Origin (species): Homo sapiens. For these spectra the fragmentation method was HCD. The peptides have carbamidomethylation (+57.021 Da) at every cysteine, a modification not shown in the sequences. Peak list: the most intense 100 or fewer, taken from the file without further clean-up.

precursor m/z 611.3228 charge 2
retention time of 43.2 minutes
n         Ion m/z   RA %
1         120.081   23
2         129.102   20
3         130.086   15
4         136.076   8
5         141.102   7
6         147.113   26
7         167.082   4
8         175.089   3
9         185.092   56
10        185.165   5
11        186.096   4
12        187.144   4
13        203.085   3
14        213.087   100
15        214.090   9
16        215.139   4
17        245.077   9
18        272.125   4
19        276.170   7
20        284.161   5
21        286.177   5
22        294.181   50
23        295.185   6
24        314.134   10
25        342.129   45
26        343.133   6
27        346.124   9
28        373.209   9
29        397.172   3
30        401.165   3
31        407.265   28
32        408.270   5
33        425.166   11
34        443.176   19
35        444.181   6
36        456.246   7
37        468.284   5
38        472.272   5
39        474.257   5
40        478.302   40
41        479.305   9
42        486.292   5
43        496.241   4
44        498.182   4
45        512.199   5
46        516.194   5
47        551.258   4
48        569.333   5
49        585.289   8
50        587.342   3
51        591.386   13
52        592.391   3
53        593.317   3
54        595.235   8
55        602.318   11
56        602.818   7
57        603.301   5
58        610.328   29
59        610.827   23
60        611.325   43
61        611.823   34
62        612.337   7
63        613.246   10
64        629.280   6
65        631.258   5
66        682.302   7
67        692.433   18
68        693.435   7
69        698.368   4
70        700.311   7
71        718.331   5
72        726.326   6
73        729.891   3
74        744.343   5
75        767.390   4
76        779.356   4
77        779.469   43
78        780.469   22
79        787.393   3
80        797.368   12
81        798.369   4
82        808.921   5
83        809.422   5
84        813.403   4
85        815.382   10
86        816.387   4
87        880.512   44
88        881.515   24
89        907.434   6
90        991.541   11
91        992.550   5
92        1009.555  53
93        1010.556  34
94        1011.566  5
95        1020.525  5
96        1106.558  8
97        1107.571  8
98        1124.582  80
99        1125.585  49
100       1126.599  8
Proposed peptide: PDETSTIALFK
Probability correct: 99%
Also possible: none close
Modified residues: none; Molecular formula: C55H88N12O19; Calculated mass: 1220.6289 Da; Backbone bonds with an ion: 10 of 10; From protein: Dedicator of cytokinesis protein 5 (DOCK5, Q9H7D0); Position in protein: 175-185; Species: Homo sapiens; Order taken from the database: none
Fragment assignments: 120.081 [immonium F] | 129.102 [y1-H2O] | 130.086 [y1-NH3] | 147.113 [y1] | 185.092 [a2] | 186.096 [a2 iso1] | 187.144 [internal TI-CO] | 213.087 [b2] | 214.090 [b2 iso1] | 215.139 [internal TI] | 245.077 [internal DE] | 276.170 [y2-H2O] | 286.177 [internal TIA] | 294.181 [y2] | 295.185 [y2 iso1] | 314.134 [a3] | 342.129 [b3] | 343.133 [b3 iso1] | 346.124 [internal DET] | 373.209 [internal STIA] | 407.265 [y3] | 408.270 [y3 iso1] | 425.166 [b4-H2O] | 443.176 [b4] | 444.181 [b4 iso1] | 478.302 [y4] | 479.305 [y4 iso1] | 512.199 [b5-H2O] | 591.386 [y5] | 592.391 [y5 iso1] | 602.318 [p-H2O++] | 602.818 [p-H2O++ iso1] | 611.325 [p++] | 611.823 [p++ iso1] | 613.246 [b6-H2O] | 631.258 [b6] | 692.433 [y6] | 693.435 [y6 iso1] | 726.326 [b7-H2O] | 744.343 [b7] | 779.469 [y7] | 780.469 [y7 iso1] | 797.368 [b8-H2O] | 798.369 [b8-H2O iso1] | 815.382 [b8] | 816.387 [b8 iso1] | 880.512 [y8] | 881.515 [y8 iso1] | 991.541 [y9-H2O] | 992.550 [y9-H2O iso1] | 1009.555 [y9] | 1010.556 [y9 iso1] | 1011.566 [y9 iso2] | 1124.582 [y10] | 1125.585 [y10 iso1]